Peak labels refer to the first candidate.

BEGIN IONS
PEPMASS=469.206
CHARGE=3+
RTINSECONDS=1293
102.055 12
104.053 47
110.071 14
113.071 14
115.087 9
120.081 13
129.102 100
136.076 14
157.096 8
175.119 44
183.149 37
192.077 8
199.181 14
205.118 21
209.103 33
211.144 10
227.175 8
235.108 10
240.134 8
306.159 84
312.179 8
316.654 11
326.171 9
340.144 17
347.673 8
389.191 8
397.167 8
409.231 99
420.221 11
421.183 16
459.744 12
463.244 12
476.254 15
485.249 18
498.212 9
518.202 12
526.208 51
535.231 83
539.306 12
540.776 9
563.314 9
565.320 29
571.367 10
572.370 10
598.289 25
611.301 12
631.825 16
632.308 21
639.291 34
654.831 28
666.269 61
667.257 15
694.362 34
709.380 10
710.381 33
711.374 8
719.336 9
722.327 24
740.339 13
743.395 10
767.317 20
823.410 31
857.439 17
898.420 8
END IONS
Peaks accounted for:
175.119  y1 +R
306.159  y2 +M
421.183  y3 +D
535.231  y4 +N
666.269  y5 +M
767.317  y6 +T
209.103  b2 +AH
340.144  b3 +M
397.167  b4 +G
526.208  b5 +E
639.291  b6 +L
740.339  b7 +T
518.202  y4-NH3
722.327  b7-H2O
498.212  a5
611.301  a6
102.055  immonium E
104.053  immonium M
110.071  immonium H
Candidate sequences:
#1 AHMGELTMNDMR: 99%
Molecular formula: C55H92N18O19S3; Protein's organism: Akkermansia muciniphila; Peptide ends: one end was not made by the enzyme; Residues the ladder does not order: A1-H2

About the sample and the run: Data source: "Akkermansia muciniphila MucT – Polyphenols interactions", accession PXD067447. Sample source (organism): Akkermansia muciniphila ATCC BAA-835. Experimental condition: strain: MucT (ATCC BAA-835); material: cells; medium: basal medium; treatment: vehicle control; time: 12 h. Protease: trypsin. The spectra come from Orbitrap Exploris 480, and fragmentation was by HCD.